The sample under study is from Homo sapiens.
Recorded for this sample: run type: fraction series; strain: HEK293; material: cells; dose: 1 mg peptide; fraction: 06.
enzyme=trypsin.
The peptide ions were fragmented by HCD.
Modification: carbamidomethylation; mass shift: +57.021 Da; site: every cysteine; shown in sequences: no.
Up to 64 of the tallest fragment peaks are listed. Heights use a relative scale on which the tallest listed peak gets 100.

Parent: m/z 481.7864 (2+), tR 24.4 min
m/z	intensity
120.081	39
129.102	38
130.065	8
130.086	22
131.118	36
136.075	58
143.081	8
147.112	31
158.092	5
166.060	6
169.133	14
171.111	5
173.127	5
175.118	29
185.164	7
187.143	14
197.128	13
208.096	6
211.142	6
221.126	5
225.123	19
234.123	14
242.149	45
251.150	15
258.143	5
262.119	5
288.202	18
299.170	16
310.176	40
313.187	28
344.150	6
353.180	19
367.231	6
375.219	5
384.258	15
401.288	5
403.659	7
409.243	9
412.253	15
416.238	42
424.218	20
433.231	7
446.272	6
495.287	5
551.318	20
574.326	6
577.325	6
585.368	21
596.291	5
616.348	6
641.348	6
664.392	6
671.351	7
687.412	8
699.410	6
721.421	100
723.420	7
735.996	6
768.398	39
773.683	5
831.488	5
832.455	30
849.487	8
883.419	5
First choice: IQGLAAVYK (almost certain)
PTMs: none
Monoisotopic mass: 961.5597 Da
Mass error: -1.5 ppm
Bonds covered: 7 of 8
Taxon: Homo sapiens
Neutral mass: 961.558 Da
Fragment annotation: 721.421 is y7 | 136.075 is immonium Y | 242.149 is b2 | 310.176 is y2 | 129.102 is y1-H2O | 147.112 is y1 | 832.455 is y8-NH3 | 313.187 is int. GLAA | 130.086 is y1-NH3 | 551.318 is y5 | 225.123 is b2-NH3 | 299.170 is b3 | 412.253 is b4 | 384.258 is a4 | 409.243 is y3 | 143.081 is int. AA | 849.487 is y8 | 171.111 is int. GL